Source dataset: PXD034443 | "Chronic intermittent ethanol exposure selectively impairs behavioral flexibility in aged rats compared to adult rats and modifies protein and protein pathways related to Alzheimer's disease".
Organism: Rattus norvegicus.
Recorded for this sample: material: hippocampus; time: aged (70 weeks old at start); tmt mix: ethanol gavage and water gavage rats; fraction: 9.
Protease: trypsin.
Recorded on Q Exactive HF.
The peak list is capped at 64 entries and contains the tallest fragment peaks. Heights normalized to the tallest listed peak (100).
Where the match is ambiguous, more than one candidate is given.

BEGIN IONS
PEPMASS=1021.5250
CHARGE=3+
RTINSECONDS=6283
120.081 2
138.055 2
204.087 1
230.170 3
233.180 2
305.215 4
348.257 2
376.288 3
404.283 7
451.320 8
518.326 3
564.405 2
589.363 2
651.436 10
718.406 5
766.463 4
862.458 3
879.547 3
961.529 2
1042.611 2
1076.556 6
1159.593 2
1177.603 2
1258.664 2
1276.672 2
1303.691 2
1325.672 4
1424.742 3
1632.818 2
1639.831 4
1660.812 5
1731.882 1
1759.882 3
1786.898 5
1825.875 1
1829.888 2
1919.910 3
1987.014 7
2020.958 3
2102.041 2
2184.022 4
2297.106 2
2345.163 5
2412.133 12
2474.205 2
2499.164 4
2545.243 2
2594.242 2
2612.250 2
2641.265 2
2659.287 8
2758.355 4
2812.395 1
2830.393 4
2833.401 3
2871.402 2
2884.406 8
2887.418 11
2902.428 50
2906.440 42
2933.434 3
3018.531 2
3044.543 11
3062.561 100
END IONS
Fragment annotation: no assignments
Best match: no peptide assigned